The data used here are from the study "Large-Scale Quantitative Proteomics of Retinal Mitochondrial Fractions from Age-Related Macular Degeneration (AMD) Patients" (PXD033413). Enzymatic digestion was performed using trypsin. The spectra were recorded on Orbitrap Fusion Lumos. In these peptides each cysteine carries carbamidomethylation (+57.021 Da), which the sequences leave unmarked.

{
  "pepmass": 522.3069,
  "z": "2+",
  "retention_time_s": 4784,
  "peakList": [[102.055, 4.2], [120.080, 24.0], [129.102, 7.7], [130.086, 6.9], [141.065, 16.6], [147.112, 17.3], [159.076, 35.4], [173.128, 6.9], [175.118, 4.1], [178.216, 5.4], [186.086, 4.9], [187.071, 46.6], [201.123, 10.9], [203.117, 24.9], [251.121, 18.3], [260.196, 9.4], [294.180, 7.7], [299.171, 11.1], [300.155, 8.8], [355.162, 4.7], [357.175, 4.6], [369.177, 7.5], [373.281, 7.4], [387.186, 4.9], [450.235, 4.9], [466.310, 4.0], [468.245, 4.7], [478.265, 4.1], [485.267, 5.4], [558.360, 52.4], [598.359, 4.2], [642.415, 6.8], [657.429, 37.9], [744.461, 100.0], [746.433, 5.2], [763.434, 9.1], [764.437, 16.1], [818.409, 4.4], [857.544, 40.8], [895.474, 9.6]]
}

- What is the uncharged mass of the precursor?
  Computed: 1042.599 Da. Method: (m/z − 1.00728) × 2.

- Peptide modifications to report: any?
  No, none to report.

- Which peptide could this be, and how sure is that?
  GELSVGQLLK
Confidence in the match: confident, 99%
Could also be: none

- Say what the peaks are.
  imm E	102.055
y1-H2O+	129.102
y1-NH3+	130.086
y1+	147.112
a2+	159.076
internal LS-CO	173.128
internal GQ	186.086
b2+	187.071
internal LS	201.123
y2+	260.196
internal GQL	299.171
b3+	300.155
b4-H2O+	369.177
y3+	373.281
b4+	387.186
b5-H2O+	468.245
y5+	558.360
y6+	657.429
y7+	744.461
y8+	857.544

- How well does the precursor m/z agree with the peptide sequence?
  The theoretical m/z is 522.3084, which gives an error of -2.9 ppm.